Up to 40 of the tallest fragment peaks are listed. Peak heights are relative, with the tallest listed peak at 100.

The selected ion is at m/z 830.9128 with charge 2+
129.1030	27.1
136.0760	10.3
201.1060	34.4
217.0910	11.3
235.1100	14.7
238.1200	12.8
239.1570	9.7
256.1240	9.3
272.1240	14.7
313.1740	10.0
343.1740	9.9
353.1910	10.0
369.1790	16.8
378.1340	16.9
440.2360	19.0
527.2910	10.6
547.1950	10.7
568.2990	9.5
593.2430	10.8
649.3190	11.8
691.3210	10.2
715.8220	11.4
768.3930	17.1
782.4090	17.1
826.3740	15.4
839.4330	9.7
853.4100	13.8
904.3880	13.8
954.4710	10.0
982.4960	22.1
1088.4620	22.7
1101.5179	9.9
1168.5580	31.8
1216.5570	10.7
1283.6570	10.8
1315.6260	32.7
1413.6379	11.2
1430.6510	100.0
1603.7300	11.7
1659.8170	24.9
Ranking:
  DVKPSPSAAEADFDIV [99%]
Molecular formula: C73H113N17O27; Error: +7.1 ppm; Share of listed intensity explained: 46%; Protein match: Tax1-binding protein 1 (TAX1BP1, Q86VP1); Position in protein: 504-519; Stretches of unproven order: D1-P4, P6-A8, A9-E10, A11-D12, I15-V16
Peaks accounted for: 440.2360 is b4; 527.2910 is b5; 782.4090 is b8; 982.4960 is b10; 1168.5580 is b12; 1315.6260 is b13; 1430.6510 is b14; 715.8220 is b14(2+); 649.3190 is b13-H2O(2+); 1413.6379 is b14-NH3; 272.1240 is internal SPS; 369.1790 is internal PSPS; 378.1340 is internal DFD

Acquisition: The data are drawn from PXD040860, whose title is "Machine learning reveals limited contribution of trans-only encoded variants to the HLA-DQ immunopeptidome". Species sampled: Homo sapiens. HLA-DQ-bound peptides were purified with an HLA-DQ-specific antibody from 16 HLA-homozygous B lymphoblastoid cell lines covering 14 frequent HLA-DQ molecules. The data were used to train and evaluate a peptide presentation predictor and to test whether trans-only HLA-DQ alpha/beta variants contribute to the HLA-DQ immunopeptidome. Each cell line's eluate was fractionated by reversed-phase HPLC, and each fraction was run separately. The sample: run type: fraction series; strain: IHW09023; material: HLA-homozygous B lymphoblastoid cells; medium: RPMI with 15% fetal bovine serum and sodium pyruvate; extract: HLA-DQ-bound peptides (SPVL3 antibody affinity eluate); fraction: RP-HPLC fraction 22. No protease was used to prepare these peptides. Run on TripleTOF 5600.